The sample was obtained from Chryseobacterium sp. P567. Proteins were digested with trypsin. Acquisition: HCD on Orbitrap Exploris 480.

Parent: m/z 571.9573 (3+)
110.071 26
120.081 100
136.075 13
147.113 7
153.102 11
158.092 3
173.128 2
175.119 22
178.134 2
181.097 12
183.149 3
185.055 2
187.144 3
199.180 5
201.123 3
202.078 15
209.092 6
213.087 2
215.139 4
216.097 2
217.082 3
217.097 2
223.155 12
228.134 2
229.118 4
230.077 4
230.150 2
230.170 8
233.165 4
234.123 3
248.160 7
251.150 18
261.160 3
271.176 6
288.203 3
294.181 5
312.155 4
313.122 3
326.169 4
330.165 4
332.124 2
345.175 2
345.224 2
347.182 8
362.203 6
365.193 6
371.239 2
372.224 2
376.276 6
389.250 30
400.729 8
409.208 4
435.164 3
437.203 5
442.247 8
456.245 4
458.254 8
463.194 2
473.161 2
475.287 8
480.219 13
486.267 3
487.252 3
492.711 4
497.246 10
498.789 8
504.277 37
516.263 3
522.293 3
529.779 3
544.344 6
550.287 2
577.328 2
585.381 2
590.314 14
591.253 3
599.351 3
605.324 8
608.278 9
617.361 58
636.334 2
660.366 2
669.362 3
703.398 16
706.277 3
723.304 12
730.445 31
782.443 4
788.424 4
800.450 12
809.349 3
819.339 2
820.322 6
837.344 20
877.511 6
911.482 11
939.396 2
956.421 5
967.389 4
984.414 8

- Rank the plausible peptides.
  {"HLNDQDNFLIDTIR": "99%"}

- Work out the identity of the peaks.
  Imm-F = 120.08, y5 = 617.36, y4 = 504.28, y6 = 730.45, y3 = 389.25, Imm-H = 110.07, y1 = 175.12, b7 = 837.34, b2 = 251.15, b4 = 480.22, a2 = 223.16, b6 = 723.30, b5 = 608.28, b3-H2O = 347.18, b8 = 984.41, y2-NH3 = 271.18, b3 = 365.19, b7-NH3 = 820.32, y7 = 877.51, a8 = 956.42, internal-FL-CO = 233.17, internal-ID = 229.12, internal-IDT-H2O = 312.16, internal-IDT = 330.17, b8++ = 492.71, b8-NH3 = 967.39, internal-TI = 215.14, internal-ND = 230.08, internal-TI-CO = 187.14, internal-ID-CO = 201.12, y4-NH3 = 487.25, y2 = 288.20, b6-NH3 = 706.28, internal-DT = 217.08, internal-FL = 261.16, y4-H2O = 486.27, a7 = 809.35, b5-NH3 = 591.25, y1-NH3 = 158.09, y5-H2O = 599.35, internal-LN = 228.13, y3-H2O = 371.24, b7-H2O = 819.34, internal-NDQD = 473.16, y3-NH3 = 372.22, b4-NH3 = 463.19

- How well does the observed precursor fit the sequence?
  Computed m/z 571.9567, giving +1.1 ppm error.

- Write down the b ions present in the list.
  b2, b3, b4, b5, b6, b7 and b8.